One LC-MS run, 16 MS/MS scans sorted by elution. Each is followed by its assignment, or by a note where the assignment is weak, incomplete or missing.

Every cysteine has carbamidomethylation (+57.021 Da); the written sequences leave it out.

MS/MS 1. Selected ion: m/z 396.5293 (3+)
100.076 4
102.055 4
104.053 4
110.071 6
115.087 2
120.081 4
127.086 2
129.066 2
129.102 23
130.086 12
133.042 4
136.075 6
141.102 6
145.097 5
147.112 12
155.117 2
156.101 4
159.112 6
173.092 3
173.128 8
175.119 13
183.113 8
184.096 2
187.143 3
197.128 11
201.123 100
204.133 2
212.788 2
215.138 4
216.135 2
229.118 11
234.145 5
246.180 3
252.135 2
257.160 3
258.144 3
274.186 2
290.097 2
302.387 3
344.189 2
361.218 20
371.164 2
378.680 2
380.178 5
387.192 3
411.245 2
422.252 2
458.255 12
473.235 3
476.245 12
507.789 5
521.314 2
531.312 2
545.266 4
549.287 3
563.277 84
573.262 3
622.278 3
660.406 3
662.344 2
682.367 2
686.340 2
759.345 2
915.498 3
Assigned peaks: none
Peptide: no reliable match

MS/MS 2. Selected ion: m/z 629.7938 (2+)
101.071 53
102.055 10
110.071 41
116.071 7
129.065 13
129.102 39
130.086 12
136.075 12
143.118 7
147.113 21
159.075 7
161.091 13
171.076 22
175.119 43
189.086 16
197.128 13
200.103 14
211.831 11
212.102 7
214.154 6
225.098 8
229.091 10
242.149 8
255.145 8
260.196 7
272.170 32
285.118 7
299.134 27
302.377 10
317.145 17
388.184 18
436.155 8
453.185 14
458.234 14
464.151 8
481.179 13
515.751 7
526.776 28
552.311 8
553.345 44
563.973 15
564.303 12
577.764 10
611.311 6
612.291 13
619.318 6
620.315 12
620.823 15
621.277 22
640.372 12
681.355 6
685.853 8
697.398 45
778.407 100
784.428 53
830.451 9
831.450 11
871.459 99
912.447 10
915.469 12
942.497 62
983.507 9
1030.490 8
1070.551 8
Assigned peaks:
| m/z | ion |
|---|---|
| 175.119 | y1 |
| 552.311 | y4 |
| 681.355 | y5 |
| 778.407 | y6 |
| 915.469 | y7 |
| 458.234 | y7++ |
| 1030.490 | y8 |
| 515.751 | y8++ |
| 229.091 | b2 |
| 481.179 | b4 |
| 464.151 | b4-NH3 |
| 453.185 | a4 |
| 621.277 | parent-NH3++ |
| 102.055 | immonium E |
| 110.071 | immonium H |
| 136.075 | immonium Y |
Peptide: NNDHPEITYR
Match probability: 0.95
Calculated monoisotopic mass: 1257.5738 Da; Mass error: -0.6 ppm; Explained intensity: 27%

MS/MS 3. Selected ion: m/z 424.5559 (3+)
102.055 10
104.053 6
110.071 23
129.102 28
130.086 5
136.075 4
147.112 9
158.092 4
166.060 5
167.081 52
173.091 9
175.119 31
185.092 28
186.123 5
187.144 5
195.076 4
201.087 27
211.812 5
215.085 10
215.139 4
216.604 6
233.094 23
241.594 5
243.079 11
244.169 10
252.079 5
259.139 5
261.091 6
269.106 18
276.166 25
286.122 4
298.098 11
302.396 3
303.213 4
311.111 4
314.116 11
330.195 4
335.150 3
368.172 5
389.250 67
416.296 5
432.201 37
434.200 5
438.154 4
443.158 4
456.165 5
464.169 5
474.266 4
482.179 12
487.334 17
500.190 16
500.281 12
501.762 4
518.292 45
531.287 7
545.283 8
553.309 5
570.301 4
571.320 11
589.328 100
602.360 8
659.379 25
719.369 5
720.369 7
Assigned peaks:
| m/z | ion |
|---|---|
| 147.112 | y1 |
| 303.213 | y2 |
| 416.296 | y3 |
| 487.334 | y4 |
| 244.169 | y4++ |
| 602.360 | y5 |
| 659.379 | y6 |
| 330.195 | y6++ |
| 298.098 | b2 |
| 500.190 | b4 |
| 129.102 | y1-H2O |
| 130.086 | y1-NH3 |
| 482.179 | b4-H2O |
| 241.594 | b4-H2O++ |
| 110.071 | immonium H |
Peptide: HCTTLGDALRK
Match probability: 0.98
Calculated monoisotopic mass: 1270.6452 Da; Mass error: +0.5 ppm; Explained intensity: 21%

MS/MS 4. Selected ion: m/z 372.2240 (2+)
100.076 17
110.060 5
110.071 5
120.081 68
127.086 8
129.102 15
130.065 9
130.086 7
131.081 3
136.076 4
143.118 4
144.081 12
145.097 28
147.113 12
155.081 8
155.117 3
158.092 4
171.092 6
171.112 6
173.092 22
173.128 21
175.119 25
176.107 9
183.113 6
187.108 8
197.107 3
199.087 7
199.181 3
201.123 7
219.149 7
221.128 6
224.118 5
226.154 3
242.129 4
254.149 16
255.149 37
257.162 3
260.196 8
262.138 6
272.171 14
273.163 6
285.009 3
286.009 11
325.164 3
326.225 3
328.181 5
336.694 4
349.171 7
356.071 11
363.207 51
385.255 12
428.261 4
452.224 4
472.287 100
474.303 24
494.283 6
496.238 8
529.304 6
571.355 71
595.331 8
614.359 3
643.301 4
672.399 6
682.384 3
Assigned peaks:
| m/z | ion |
|---|---|
| 175.119 | y1 |
| 385.255 | y3 |
| 201.123 | b2 |
| 158.092 | y1-NH3 |
| 255.149 | y2-NH3 |
| 183.113 | b2-H2O |
| 254.149 | b3-H2O |
| 173.128 | a2 |
Peptide: ISASLPR
Match probability: 0.90
Calculated monoisotopic mass: 742.4337 Da; Mass error: -0.4 ppm; Explained intensity: 16%

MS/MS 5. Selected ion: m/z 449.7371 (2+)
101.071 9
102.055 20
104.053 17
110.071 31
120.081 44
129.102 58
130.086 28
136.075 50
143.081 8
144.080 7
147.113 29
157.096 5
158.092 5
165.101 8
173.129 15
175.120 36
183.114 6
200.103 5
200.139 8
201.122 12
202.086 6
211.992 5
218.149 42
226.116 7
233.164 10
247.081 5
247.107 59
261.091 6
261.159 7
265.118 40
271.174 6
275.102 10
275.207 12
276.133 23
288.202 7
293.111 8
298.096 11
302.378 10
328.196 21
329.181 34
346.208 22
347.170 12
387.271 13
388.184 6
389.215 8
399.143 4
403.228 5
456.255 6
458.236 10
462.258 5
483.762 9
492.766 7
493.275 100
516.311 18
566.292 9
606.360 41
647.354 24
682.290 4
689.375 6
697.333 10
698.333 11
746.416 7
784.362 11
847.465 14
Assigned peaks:
| m/z | ion |
|---|---|
| 147.113 | y1 |
| 218.149 | y2 |
| 346.208 | y3 |
| 493.275 | y4 |
| 606.360 | y5 |
| 293.111 | b2 |
| 129.102 | y1-H2O |
| 130.086 | y1-NH3 |
| 200.139 | y2-H2O |
| 201.122 | y2-NH3 |
| 328.196 | y3-H2O |
| 329.181 | y3-NH3 |
| 275.102 | b2-H2O |
| 388.184 | b3-H2O |
| 102.055 | a1 |
| 265.118 | a2 |
| 200.103 | QA internal |
| 233.164 | LF-CO internal |
| 261.159 | LF internal |
| 276.133 | FQ internal |
| 347.170 | FQA internal |
| 389.215 | LFQ internal |
| 101.071 | immonium Q |
| 120.081 | immonium F |
| 136.075 | immonium Y |
Peptide: EYLFQAK
Match probability: 0.95
Calculated monoisotopic mass: 897.4596 Da; Mass error: +0.0 ppm; Explained intensity: 59%

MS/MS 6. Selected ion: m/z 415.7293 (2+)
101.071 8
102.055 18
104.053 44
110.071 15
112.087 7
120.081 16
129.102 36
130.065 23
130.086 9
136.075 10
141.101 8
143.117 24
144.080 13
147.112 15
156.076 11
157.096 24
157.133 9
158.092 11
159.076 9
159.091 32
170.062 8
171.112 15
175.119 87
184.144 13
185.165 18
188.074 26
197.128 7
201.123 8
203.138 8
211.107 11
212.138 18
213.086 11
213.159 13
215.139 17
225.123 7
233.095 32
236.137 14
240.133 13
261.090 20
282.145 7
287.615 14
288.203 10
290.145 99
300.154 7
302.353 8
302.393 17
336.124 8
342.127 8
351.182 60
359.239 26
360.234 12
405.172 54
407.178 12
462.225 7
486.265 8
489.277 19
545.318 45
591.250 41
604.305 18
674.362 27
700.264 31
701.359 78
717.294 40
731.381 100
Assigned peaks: none
Peptide: unassigned

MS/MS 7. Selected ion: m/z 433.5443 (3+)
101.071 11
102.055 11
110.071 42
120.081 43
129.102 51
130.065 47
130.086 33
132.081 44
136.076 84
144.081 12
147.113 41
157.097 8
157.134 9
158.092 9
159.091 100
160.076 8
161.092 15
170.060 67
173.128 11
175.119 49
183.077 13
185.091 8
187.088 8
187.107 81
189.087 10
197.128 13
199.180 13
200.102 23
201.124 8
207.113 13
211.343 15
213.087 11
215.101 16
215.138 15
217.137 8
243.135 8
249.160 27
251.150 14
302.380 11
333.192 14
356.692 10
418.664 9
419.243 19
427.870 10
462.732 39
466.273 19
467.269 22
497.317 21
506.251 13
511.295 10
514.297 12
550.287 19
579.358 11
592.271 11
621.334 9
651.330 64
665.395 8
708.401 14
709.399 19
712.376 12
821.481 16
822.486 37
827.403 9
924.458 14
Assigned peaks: none
Peptide: unassigned

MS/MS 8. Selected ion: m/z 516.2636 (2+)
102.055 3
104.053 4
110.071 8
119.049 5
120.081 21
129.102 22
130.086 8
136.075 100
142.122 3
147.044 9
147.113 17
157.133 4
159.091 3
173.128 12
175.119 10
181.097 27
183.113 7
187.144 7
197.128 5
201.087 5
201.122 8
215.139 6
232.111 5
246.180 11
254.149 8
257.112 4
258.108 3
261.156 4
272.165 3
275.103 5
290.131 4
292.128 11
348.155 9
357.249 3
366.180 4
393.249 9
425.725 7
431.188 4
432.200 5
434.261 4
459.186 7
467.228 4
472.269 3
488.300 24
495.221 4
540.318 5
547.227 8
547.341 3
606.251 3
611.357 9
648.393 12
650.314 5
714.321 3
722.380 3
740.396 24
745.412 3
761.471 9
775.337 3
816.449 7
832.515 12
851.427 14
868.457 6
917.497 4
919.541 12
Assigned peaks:
| m/z | ion |
|---|---|
| 147.113 | y1 |
| 246.180 | y2 |
| 393.249 | y3 |
| 540.318 | y4 |
| 611.357 | y5 |
| 740.396 | y6 |
| 868.457 | y7 |
| 292.128 | b2 |
| 129.102 | y1-H2O |
| 130.086 | y1-NH3 |
| 722.380 | y6-H2O |
| 851.427 | y7-NH3 |
| 425.725 | y7-H2O++ |
| 275.103 | b2-NH3 |
| 201.087 | EA internal |
| 258.108 | QE internal |
| 348.155 | EAF internal |
| 366.180 | AFF internal |
| 495.221 | EAFF internal |
| 102.055 | immonium E |
| 120.081 | immonium F |
| 136.075 | immonium Y |
Peptide: YQEAFFVK
Match probability: 0.98
Calculated monoisotopic mass: 1030.5124 Da; Mass error: +0.3 ppm; Explained intensity: 51%
Probable second peptide in the scan: LSALTLSTVK (2+, m/z 516.82): b2 201.122, b3 272.165, y4 434.261, y5 547.341, y6 648.393, y7 761.471, y8 832.515, y9 919.541

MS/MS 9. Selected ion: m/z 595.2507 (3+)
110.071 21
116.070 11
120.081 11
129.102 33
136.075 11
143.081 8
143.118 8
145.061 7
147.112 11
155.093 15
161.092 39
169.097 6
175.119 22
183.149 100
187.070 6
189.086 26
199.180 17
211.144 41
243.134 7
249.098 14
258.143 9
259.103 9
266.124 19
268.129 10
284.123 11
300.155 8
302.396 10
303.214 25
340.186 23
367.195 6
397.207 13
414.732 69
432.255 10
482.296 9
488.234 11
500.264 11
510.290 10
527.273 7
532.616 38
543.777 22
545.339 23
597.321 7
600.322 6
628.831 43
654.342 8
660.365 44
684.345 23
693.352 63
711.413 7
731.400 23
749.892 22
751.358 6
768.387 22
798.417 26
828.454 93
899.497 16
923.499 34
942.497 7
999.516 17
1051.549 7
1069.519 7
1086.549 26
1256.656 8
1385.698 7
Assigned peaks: none
Peptide: not identified
Part of the spectrum fits: TSPIEGLSGNPADLEKR (3+, m/z 595.31): y1 175.119, b2 189.086, y2 303.214, y3 432.255, y4 545.339, y5 660.365, y6 731.400, y7 828.454, y8 942.497, y9 999.516, y10 1086.549, y12 1256.656, y13 1385.698

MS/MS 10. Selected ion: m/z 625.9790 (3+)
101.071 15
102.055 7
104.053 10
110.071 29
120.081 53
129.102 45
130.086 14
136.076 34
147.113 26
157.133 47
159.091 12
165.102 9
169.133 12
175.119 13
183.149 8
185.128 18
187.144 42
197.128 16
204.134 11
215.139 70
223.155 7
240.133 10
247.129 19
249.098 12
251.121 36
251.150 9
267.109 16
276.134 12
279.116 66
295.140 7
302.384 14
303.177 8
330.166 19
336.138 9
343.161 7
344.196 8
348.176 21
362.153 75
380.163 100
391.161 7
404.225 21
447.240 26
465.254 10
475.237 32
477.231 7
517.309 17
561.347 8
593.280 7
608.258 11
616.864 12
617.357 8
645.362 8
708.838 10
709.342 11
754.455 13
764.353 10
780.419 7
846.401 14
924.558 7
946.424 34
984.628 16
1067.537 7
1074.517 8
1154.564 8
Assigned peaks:
| m/z | ion |
|---|---|
| 147.113 | y1 |
| 204.134 | y2 |
| 946.424 | y8 |
| 1074.517 | y9 |
| 708.838 | y12++ |
| 846.401 | y14++ |
| 185.128 | b2 |
| 129.102 | y1-H2O |
| 130.086 | y1-NH3 |
| 593.280 | y10-NH3++ |
| 764.353 | y13-NH3++ |
| 157.133 | a2 |
| 343.161 | QDV internal |
| 391.161 | FQD internal |
| 101.071 | immonium Q |
| 102.055 | immonium E |
| 120.081 | immonium F |
| 159.091 | immonium W |
| 709.342 | y12++ isotope |
Peptide: ALFQDVQKPSQDEWGK
Match probability: 0.90
Calculated monoisotopic mass: 1874.9163 Da; Mass error: -0.6 ppm; Explained intensity: 28%

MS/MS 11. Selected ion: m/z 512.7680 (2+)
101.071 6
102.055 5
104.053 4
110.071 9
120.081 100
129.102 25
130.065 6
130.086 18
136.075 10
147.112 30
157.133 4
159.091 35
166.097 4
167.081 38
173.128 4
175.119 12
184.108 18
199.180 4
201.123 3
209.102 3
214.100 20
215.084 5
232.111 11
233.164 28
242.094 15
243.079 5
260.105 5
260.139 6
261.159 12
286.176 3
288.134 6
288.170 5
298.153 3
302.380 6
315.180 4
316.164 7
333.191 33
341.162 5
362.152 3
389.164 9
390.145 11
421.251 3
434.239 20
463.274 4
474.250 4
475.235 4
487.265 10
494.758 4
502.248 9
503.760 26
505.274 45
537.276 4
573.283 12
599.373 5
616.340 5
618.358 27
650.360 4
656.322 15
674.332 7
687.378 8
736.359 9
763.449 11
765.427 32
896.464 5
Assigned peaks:
| m/z | ion |
|---|---|
| 147.112 | y1 |
| 333.191 | y2 |
| 434.239 | y3 |
| 505.274 | y4 |
| 618.358 | y5 |
| 765.427 | y6 |
| 896.464 | y7 |
| 260.105 | b2 |
| 129.102 | y1-H2O |
| 130.086 | y1-NH3 |
| 315.180 | y2-H2O |
| 316.164 | y2-NH3 |
| 487.265 | y4-H2O |
| 242.094 | b2-H2O |
| 243.079 | b2-NH3 |
| 389.164 | b3-H2O |
| 390.145 | b3-NH3 |
| 502.248 | b4-H2O |
| 573.283 | b5-H2O |
| 674.332 | b6-H2O |
| 101.071 | a1 |
| 232.111 | a2 |
| 503.760 | parent-H2O++ |
| 233.164 | FL-CO internal |
| 260.139 | TW-CO internal |
| 261.159 | FL internal |
| 286.176 | LAT internal |
| 288.134 | TW internal |
| 104.053 | immonium M |
| 120.081 | immonium F |
| 159.091 | immonium W |
Peptide: QMFLATWK
Match probability: 0.99
Calculated monoisotopic mass: 1023.5212 Da; Mass error: +0.3 ppm; Explained intensity: 69%

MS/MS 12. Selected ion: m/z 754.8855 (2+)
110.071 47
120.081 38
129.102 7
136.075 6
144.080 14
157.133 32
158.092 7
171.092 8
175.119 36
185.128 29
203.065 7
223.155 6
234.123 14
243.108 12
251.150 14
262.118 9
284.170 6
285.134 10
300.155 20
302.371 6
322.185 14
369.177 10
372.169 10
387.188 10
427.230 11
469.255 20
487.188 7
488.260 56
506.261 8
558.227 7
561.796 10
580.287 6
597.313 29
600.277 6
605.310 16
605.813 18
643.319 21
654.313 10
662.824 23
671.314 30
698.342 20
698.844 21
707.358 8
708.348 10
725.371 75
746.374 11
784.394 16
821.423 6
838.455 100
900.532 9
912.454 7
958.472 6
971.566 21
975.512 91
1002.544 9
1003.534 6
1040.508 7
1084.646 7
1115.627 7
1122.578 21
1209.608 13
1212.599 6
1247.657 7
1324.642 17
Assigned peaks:
| m/z | ion |
|---|---|
| 1122.578 | y10 |
| 561.796 | y10++ |
| 597.313 | y11++ |
| 488.260 | b5 |
| 1003.534 | b10 |
| 1247.657 | b12 |
| 129.102 | y1-H2O |
| 746.374 | parent-NH3++ |
Peptide: MALATLCGGKIMDK
Match probability: 0.70
Other candidates: none of these (0.30)

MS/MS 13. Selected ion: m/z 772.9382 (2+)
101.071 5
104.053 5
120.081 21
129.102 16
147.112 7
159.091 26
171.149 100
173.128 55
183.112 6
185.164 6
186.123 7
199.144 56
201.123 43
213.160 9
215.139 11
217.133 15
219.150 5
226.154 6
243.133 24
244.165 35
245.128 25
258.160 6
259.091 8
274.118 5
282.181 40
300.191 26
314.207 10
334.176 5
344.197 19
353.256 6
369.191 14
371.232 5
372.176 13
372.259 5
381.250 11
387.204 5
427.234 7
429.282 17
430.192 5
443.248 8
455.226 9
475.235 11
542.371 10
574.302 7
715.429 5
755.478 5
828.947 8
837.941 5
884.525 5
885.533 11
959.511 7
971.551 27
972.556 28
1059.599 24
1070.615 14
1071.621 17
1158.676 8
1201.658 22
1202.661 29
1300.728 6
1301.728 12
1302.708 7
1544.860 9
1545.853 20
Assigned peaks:
| m/z | ion |
|---|---|
| 147.112 | y1 |
| 715.429 | y7 |
| 885.533 | y9 |
| 972.556 | y10 |
| 1059.599 | y11 |
| 1158.676 | y12 |
| 201.123 | b2 |
| 387.204 | b3 |
| 129.102 | y1-H2O |
| 183.112 | b2-H2O |
| 369.191 | b3-H2O |
| 173.128 | a2 |
| 159.091 | immonium W |
Peptide: LSWVSSGLGGLLDLK
Match probability: 0.95
Calculated monoisotopic mass: 1543.8610 Da; Mass error: +0.6 ppm; Explained intensity: 25%; Protein match: Interleukin-6 receptor subunit beta (Il6st, Q00560); Position in protein: 240-254
Probable second peptide in the scan: VVTVLEEPFVMVSENVLGKPK (3+, m/z 772.10): b2 199.144, y2 244.165, b3 300.191, y3 372.259, y4 429.282, y5 542.371, y7 755.478, y8 884.525, y9 971.551, y10 1070.615, y11 1201.658, y12 1300.728, y14 1544.860

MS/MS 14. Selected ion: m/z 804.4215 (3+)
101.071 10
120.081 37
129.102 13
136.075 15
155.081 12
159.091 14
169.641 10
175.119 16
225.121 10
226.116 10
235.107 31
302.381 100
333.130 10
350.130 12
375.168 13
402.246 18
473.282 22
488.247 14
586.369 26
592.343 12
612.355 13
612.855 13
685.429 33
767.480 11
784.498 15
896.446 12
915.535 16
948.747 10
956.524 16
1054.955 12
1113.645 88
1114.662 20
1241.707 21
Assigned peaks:
| m/z | ion |
|---|---|
| 175.119 | y1 |
| 402.246 | y3 |
| 473.282 | y4 |
| 586.369 | y5 |
| 685.429 | y6 |
| 784.498 | y7 |
| 915.535 | y8 |
| 1113.645 | y10 |
| 1241.707 | y11 |
| 350.130 | b3 |
| 767.480 | y7-NH3 |
| 612.355 | y11-H2O++ |
| 612.855 | y11-NH3++ |
| 235.107 | a2 |
| 155.081 | PG internal |
| 226.116 | QP internal |
| 375.168 | PGGY internal |
| 488.247 | PGGYL internal |
| 101.071 | immonium Q |
| 120.081 | immonium F |
| 136.075 | immonium Y |
| 1114.662 | y10 isotope |
Peptide: DFSFSPGGYLVQPTMVVIALNR
Match probability: 0.90
Calculated monoisotopic mass: 2410.2355 Da; Mass error: +3.0 ppm; Explained intensity: 68%

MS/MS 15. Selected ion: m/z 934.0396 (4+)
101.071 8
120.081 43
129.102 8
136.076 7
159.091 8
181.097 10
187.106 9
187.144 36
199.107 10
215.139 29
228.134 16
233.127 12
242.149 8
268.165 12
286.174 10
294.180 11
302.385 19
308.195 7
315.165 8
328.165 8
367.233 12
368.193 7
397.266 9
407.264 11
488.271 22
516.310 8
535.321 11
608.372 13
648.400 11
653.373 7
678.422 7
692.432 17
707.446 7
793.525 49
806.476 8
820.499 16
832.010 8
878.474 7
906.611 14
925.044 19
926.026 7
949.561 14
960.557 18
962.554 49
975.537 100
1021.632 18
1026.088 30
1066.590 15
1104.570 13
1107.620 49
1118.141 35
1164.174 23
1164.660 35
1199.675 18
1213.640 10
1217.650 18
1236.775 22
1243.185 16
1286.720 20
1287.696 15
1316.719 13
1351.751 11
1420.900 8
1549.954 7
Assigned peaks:
| m/z | ion |
|---|---|
| 516.310 | y5 |
| 653.373 | y6 |
| 878.474 | y8 |
| 975.537 | y9 |
| 488.271 | y9++ |
| 1104.570 | y10 |
| 1217.650 | y11 |
| 1316.719 | y12 |
| 962.554 | y18++ |
| 1118.141 | y21++ |
| 215.139 | b2 |
| 286.174 | b3 |
| 692.432 | b7 |
| 820.499 | b8 |
| 1351.751 | b13 |
| 129.102 | y1-H2O |
| 1199.675 | y11-H2O |
| 268.165 | b3-H2O |
| 187.144 | a2 |
| 181.097 | PT-H2O internal |
| 199.107 | PT internal |
| 228.134 | VQ internal |
| 242.149 | QI internal |
| 308.195 | PPL internal |
| 367.233 | PGLV internal |
| 407.264 | PPLV internal |
| 535.321 | PPLVQ internal |
| 608.372 | PGLVLQ internal |
| 648.400 | PPLVQI internal |
| 101.071 | immonium Q |
| 120.081 | immonium F |
| 136.076 | immonium Y |
Peptide: TLAPPLVQITGPYFPTLPGLVLQVLEPPQHGALQK
Match probability: 0.90
Calculated monoisotopic mass: 3732.1018 Da; Mass error: +7.3 ppm; Explained intensity: 54%; Protein match: Chondroitin sulfate proteoglycan 4 (Cspg4, Q8VHY0); Position in protein: 1379-1413

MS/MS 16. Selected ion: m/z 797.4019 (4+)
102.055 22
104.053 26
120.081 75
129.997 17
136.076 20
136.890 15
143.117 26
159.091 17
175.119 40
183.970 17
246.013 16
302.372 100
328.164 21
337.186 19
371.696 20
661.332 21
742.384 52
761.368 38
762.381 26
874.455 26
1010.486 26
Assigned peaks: none
Peptide: no reliable match

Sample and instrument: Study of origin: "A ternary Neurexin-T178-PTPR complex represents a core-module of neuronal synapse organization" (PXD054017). Species listed for the study: Mus musculus and Rattus norvegicus. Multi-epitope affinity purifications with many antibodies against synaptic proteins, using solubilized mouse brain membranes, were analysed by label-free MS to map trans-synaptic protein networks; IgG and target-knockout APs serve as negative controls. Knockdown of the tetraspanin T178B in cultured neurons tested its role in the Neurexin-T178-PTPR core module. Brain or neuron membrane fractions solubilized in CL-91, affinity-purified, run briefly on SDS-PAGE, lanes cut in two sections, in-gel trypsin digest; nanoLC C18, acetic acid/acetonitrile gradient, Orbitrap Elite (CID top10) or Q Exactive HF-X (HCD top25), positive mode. Recorded for this sample: material: brain membrane fraction; treatment: none (input membranes); method: Q Exactive HF-X, HCD top25. The peptides come from proteins digested with trypsin. Which fragmentation method? HCD.